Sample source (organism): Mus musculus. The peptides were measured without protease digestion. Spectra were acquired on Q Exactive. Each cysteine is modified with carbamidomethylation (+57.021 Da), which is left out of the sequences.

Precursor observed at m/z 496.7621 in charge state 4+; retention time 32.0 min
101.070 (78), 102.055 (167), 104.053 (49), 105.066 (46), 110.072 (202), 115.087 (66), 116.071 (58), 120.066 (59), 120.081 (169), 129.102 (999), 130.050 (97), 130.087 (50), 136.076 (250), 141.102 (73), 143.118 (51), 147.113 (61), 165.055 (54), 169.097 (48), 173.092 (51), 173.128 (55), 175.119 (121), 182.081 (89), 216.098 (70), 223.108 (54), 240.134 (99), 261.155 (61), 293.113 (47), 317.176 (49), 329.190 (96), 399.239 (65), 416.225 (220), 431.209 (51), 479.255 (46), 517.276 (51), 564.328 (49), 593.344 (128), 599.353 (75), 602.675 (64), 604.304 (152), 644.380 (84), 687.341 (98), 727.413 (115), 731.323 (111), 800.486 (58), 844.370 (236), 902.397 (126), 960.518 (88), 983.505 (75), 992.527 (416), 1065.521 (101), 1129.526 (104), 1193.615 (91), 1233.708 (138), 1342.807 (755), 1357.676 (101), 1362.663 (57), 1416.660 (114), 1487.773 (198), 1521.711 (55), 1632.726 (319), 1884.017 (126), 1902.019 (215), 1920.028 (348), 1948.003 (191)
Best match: [Acetyl]-SIRVTQKSYKM[Oxidation]STSGPR
Est. probability: 99%
Formula: C83H142N26O28S
Calculated mass: 1983.0208 Da
Precursor mass error: -0.7 ppm
Intensity explained: 22%
Bond coverage: 11 of 16
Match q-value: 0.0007
Organism: Mus musculus
Neutral mass: 1983.019 Da
Order not shown by the fragments: I2-R3, V4-T5, S8-K10, G15-P16
Matched peaks:
101.070,immonium Q
102.055,a1
104.053,immonium M
130.050,b1
136.076,immonium Y
175.119,y1
329.190,y3
399.239,b3
416.225,y4
431.209,y8-H2O 2+
517.276,y5
599.353,b5
604.304,y6
687.341,y7-CH4SO
727.413,b6
1129.526,y10
1233.708,b10